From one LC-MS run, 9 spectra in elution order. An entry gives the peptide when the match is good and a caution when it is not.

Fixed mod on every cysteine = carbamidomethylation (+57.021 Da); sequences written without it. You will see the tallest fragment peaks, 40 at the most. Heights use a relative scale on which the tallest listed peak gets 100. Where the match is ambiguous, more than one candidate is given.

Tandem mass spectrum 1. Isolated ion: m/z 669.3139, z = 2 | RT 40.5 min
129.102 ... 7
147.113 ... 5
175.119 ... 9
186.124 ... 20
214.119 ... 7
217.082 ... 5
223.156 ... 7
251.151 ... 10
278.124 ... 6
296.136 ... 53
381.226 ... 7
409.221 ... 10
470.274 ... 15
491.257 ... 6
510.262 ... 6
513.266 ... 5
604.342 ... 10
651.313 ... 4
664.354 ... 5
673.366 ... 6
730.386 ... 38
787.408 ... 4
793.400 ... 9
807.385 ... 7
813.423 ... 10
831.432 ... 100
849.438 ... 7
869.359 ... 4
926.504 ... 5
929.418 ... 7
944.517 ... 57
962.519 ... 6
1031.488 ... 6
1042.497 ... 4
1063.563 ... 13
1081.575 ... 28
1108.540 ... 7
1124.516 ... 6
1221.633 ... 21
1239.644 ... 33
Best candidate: TGHLTGS(ph)IGSTAR - near certain, 99%
Matched intensity: 63%
Cleavages seen: 6 of 12
Peak identities: y9-H3PO4 at 831.432, y10-H3PO4 at 944.517, b3 at 296.136, y8-H3PO4 at 730.386, y11-H3PO4 at 1081.575, y6 at 604.342, internal HL at 251.151, b4 at 409.221, y1 at 175.119, internal HL-CO at 223.156, y9 at 929.418, a4 at 381.226, b3-H2O at 278.124, b5 at 510.262, y7-H3PO4 at 673.366, y5 at 491.257, y10 at 1042.497

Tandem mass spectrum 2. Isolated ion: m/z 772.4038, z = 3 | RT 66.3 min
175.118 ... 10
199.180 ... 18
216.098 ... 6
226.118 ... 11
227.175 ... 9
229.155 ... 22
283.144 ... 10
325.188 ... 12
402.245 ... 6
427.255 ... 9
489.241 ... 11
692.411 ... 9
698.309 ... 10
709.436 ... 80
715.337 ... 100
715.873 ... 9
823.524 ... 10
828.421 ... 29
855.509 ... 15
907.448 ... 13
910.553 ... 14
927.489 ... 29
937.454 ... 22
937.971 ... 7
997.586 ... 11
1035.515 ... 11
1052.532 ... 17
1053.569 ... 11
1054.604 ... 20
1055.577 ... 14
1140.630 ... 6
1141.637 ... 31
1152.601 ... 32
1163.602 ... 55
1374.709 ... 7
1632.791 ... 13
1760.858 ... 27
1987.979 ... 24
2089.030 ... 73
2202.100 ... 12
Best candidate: LLTNLQSDAGKPQVIPEGQER with a sodium ion in place of a proton (+21.982 Da); the site is not settled - very likely, 90%
Peak identities: y6 at 715.337, y19 at 2089.030, b11 at 1163.602, y10 at 1152.601, y8 at 927.489, y7 at 828.421, y16 at 1760.858, y18 at 1987.979, a2 at 199.180, y15 at 1632.791, b8 at 907.448, internal PQV at 325.188, y20 at 2202.100, internal PQ at 226.118, y4 at 489.241, b10 at 1035.515, y1 at 175.118, y6-NH3 at 698.309, b2 at 227.175, internal TN at 216.098

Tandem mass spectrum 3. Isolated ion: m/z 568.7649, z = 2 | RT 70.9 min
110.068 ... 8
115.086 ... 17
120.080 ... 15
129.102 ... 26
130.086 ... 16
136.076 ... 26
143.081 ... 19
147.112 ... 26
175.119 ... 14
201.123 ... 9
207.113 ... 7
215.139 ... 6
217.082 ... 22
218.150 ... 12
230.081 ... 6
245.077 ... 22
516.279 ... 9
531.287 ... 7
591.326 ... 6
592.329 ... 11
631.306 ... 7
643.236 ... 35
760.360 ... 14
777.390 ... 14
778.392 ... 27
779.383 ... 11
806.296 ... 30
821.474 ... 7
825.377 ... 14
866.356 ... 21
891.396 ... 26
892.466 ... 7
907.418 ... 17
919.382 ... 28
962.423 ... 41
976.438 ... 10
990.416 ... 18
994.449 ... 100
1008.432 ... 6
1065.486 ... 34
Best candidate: AASFEDYLAK with a sodium ion in place of a proton (+21.982 Da); the site is not settled - very likely, 90%
Peak identities: y8 at 994.449, a9 at 962.423, b6 at 643.236, y9 at 1065.486, b7 at 806.296, b8 at 919.382, immonium Y at 136.076, y1 at 147.112, y1-H2O at 129.102, b2 at 143.081, b9 at 990.416, y7 at 907.418, a2 at 115.086, y1-NH3 at 130.086, immonium F at 120.080, y2 at 218.150, y8-H2O at 976.438, y2-NH3 at 201.123, y5 at 631.306

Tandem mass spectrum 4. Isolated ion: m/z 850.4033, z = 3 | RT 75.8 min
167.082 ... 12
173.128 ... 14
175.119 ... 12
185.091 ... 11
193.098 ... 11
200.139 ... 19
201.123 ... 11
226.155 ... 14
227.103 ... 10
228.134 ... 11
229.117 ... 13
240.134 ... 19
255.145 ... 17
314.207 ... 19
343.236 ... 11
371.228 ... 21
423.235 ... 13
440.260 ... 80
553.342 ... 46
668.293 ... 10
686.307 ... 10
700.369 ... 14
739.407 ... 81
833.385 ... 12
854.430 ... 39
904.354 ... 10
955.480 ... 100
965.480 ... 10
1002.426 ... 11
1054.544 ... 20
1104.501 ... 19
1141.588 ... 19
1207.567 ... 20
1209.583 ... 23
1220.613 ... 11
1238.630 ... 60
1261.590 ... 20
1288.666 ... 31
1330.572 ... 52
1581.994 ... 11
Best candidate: GYGYGQGGGALQSDPSVTN(deam)GEIPAPR - very likely, 90%
Matched intensity: 59%
Cleavages seen: 9 of 25
Peak identities: y9 at 955.480, y7 at 739.407, y4 at 440.260, y12 at 1238.630, y5 at 553.342, y8 at 854.430, y10 at 1054.544, y11 at 1141.588, y2-NH3 at 255.145, internal VT-CO at 173.128, y4-NH3 at 423.235, y1 at 175.119, internal PS-H2O at 167.082, internal VT at 201.123, a2 at 193.098, y12-H2O at 1220.613, internal PS at 185.091

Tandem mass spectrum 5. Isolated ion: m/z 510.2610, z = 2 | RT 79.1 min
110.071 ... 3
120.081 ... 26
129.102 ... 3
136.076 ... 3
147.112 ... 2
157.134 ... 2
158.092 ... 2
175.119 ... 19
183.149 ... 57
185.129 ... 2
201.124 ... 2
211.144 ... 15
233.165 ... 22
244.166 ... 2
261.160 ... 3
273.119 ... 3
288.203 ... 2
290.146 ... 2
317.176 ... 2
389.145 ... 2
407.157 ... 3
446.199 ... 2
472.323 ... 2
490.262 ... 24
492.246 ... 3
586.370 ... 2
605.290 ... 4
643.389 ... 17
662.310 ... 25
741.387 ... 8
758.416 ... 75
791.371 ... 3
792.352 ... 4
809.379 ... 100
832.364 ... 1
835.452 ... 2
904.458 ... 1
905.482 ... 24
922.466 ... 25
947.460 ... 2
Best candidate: PIFGDSIDR - near certain, 99%
Matched intensity: 68%
Cleavages seen: 7 of 8
Peak identities: y7 at 809.379, a2 at 183.149, immonium F at 120.081, y8 at 922.466, y6 at 662.310, y4 at 490.262, internal IF-CO at 233.165, y1 at 175.119, b2 at 211.144, y5 at 605.290, y7-NH3 at 792.352, internal IF at 261.160, y7-H2O at 791.371, y2-NH3 at 273.119, internal FGDS at 407.157, internal SI at 201.124, y1-NH3 at 158.092, y2 at 290.146, y8-H2O at 904.458

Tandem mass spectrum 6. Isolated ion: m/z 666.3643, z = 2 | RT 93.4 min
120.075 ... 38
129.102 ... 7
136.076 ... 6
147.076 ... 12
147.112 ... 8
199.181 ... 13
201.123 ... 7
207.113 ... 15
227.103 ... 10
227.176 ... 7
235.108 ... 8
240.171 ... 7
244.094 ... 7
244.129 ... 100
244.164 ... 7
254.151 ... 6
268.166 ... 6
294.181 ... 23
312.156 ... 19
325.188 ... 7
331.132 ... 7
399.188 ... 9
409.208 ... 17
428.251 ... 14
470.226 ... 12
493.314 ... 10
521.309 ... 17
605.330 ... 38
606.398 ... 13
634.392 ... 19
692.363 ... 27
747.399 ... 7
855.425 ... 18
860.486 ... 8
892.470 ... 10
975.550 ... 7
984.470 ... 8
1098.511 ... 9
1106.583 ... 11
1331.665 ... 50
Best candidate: EVPGIGPVIPEPQ - likely, 70%; alternatively anything else - long shot, 30%
Peak identities: y2 at 244.129, internal PGIGPV at 521.309, y1 at 147.076, y4 at 470.226, y2-NH3 at 227.103, a2 at 201.123, internal PGIG at 325.188, internal VPG at 254.151, internal PGI at 268.166

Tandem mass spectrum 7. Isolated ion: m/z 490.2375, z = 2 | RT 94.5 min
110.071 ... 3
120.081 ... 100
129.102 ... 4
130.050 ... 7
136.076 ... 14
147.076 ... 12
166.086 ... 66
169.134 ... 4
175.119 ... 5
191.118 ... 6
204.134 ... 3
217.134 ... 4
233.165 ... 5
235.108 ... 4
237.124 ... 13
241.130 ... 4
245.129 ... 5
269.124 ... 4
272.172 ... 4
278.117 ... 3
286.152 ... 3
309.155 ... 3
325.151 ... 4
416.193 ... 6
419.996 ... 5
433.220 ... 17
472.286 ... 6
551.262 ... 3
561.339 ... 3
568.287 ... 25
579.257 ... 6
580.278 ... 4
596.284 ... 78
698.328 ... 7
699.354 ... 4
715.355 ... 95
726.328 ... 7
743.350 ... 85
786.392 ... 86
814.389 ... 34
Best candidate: REFYFAF - near certain, 98%
Matched intensity: 85%
Cleavages seen: 5 of 6
Peak identities: immonium F at 120.081, a5 at 715.355, a6 at 786.392, b5 at 743.350, b4 at 596.284, y1 at 166.086, b6 at 814.389, a4 at 568.287, b3 at 433.220, immonium Y at 136.076, y2 at 237.124, b5-NH3 at 726.328, b4-NH3 at 579.257, b3-NH3 at 416.193, b2-NH3 at 269.124, b2 at 286.152

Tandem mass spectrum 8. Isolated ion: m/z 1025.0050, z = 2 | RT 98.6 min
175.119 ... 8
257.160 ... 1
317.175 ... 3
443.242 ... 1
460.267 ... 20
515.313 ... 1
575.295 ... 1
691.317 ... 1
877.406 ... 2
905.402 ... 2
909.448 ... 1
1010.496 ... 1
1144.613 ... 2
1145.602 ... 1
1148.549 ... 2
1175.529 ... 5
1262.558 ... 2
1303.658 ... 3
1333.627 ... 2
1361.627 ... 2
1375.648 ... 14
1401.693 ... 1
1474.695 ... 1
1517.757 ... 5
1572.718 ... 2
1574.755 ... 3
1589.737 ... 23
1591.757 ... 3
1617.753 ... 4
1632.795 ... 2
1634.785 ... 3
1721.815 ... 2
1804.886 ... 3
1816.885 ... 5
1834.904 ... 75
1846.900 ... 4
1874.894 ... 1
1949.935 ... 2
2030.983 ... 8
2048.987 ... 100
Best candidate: VDISPNAGEASLANLDWVR + a sodium ion in place of a proton (+21.982 Da) (site open) - very likely, 90%
Peak identities: p at 2048.987, y17 at 1834.904, b16 at 1589.737, y3 at 460.267, y1 at 175.119, y17-H2O at 1816.885, y15-NH3 at 1617.753, a18 at 1846.900, y15 at 1634.785, a14 at 1333.627, y16 at 1721.815, b14 at 1361.627, b9 at 905.402, y10 at 1144.613, b16-NH3 at 1572.718, y18 at 1949.935, a9 at 877.406, b18 at 1874.894, b15 at 1474.695, y3-NH3 at 443.242, y17-NH3++ at 909.448, y2-NH3 at 257.160, y4 at 575.295

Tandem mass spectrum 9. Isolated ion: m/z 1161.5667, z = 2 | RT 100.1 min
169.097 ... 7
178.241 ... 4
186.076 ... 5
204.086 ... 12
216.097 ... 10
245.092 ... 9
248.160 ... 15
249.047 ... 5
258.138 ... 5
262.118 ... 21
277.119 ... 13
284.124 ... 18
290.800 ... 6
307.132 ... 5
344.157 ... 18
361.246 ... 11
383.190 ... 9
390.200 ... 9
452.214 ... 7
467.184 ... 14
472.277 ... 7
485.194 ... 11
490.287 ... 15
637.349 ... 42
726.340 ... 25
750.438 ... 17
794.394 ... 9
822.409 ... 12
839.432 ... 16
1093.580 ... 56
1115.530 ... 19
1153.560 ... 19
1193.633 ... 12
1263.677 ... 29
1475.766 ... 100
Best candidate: FNTSN(deam)GGPAPDAVTNQIFELTK - very likely, 90%
Matched intensity: 70%
Cleavages seen: 9 of 21
Peak identities: y13 at 1475.766, y9 at 1093.580, y5 at 637.349, y11 at 1263.677, b2 at 262.118, internal TNQ at 344.157, internal APD at 284.124, y6 at 750.438, y2 at 248.160, y4 at 490.287, internal FE at 277.119, y3 at 361.246, internal NT at 216.097, internal IFE at 390.200, internal PDAV at 383.190, b2-NH3 at 245.092, y4-H2O at 472.277, internal PAPDA at 452.214, internal PA at 169.097

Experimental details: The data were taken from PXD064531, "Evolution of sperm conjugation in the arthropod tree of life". Recorded for this sample: organism: Cuerna striata; material: spermatostyles (pooled from several males); extract: SDS-PAGE gel slice, in-gel tryptic digest; fraction: gel slice 2. Cleavage enzyme: trypsin. Measured on Orbitrap Fusion Lumos.